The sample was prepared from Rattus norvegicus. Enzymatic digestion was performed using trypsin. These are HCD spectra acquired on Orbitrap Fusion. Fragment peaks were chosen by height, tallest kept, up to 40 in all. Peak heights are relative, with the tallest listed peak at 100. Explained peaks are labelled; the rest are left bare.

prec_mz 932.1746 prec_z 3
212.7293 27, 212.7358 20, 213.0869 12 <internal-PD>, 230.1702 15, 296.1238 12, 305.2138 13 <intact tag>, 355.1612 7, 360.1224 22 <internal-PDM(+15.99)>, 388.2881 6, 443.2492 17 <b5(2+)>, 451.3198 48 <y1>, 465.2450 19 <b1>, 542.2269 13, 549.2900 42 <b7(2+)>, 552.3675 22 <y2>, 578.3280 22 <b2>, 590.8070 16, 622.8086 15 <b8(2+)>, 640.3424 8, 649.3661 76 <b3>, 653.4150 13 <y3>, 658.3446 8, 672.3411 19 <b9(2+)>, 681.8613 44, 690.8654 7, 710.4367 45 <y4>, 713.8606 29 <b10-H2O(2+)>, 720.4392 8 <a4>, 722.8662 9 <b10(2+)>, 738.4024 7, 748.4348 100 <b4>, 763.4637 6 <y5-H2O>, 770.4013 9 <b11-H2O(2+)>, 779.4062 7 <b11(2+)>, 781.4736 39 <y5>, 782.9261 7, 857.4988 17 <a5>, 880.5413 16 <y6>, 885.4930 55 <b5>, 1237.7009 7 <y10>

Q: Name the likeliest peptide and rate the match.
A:
#1 (+304.21)-C(+57.02)LAVHPDM(+15.99)VTIATGQVAGTTK(+304.21) 0.99

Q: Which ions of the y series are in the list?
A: y1, y2, y3, y4, y5, y6 and y10.